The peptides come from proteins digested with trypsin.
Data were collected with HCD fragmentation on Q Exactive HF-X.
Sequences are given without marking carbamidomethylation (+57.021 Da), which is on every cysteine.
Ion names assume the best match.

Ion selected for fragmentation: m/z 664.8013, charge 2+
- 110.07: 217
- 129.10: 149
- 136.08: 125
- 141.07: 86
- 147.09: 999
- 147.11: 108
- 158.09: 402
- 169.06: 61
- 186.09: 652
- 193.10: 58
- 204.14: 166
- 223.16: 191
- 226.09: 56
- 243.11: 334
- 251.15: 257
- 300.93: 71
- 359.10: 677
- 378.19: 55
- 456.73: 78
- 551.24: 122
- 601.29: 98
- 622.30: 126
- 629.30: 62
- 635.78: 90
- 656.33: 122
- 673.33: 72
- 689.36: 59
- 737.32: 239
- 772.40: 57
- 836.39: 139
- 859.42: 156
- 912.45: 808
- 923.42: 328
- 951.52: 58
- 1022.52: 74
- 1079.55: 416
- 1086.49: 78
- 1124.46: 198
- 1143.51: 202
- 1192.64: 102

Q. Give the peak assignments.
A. 147.11 (y1 +K), 622.30 (y6), 737.32 (y7 +D), 836.39 (y8 +V), 923.42 (y9 +S), 1086.49 (y10 +Y), 1143.51 (y11 +G), 186.09 (b2 +NA), 243.11 (b3 +G), 129.10 (y1-H2O), 673.33 (y7-CH4SO), 859.42 (y9-CH4SO), 169.06 (b2-NH3), 226.09 (b3-NH3), 158.09 (a2), 136.08 (Y immonium)

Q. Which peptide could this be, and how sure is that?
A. NAGYSVDGAM[+15.9949]AEK (confidence 99%)